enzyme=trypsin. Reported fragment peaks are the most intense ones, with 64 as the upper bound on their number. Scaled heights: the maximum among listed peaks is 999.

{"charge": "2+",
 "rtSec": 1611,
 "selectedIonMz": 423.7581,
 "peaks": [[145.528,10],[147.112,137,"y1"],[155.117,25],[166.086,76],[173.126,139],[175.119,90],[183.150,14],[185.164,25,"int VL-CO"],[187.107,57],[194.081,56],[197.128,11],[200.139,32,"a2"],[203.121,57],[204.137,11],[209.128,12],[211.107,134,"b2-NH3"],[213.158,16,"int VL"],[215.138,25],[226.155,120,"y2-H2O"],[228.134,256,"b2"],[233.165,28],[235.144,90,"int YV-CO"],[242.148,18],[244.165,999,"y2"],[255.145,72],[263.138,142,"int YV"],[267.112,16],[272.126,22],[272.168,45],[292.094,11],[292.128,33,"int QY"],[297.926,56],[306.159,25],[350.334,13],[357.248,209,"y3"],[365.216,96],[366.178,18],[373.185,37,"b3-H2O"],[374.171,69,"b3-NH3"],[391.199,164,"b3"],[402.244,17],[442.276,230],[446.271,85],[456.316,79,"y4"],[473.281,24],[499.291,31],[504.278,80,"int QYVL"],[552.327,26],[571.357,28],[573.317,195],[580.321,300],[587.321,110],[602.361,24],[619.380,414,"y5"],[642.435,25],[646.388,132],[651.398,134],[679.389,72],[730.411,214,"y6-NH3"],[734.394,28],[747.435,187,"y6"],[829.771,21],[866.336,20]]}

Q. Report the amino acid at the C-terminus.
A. K (lysine).

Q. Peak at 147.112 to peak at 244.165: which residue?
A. The spacing of 97.053 matches proline (P), whose residue mass is 97.053.

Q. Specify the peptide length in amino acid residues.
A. The peptide has 7 residues.

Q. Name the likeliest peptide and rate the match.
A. VQYVLPK (confident)

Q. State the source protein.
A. Transcription elongation factor SPT4 homolog 2 (At5g63670, Q94C60), residues 108 to 114.

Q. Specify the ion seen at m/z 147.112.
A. m/z 147.112 = y1; the last residue (K), charge 1+.